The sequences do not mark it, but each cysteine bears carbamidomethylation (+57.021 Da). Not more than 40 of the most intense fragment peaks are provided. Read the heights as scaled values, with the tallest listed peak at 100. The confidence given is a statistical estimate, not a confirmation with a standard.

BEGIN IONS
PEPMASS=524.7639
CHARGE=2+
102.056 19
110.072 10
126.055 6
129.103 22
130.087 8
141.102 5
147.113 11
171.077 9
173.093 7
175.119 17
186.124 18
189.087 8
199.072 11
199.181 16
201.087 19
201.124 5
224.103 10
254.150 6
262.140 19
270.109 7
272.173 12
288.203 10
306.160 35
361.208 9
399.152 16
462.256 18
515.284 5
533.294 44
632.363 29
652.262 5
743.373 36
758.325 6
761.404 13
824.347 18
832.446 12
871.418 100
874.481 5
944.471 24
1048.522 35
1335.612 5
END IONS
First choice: ESAEVATVDK
Chance of being right: 0.99
Molecular formula: C43H73N11O19
Theoretical neutral mass: 1047.5084 Da
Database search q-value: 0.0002
Source protein: Intraflagellar transport protein 140 (Tb10.61.2260, Q388F5)
Residues: 1080-1089
Taxon: Trypanosoma brucei
Order taken from the database: E1-S2
Interpreted peaks:
a1 102.056
y1-18 129.103
y1-17 130.087
y1 147.113
a2 189.087
b2-18 199.072
y2 262.140
b3-18 270.109
y3 361.208
b4-18 399.152
y4 462.256
y5-18 515.284
y5 533.294
y6 632.363
y7 761.404
y8 832.446
parent 1048.522

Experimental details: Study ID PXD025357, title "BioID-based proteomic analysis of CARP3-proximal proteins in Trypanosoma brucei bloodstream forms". organism=Trypanosoma brucei. The sample: material: cells; time: bloodstream form. Protease used: trypsin. Which instrument? Q Exactive. Peaks come from MaxQuant's processed lists, in which most multiply charged fragments are given as 1+.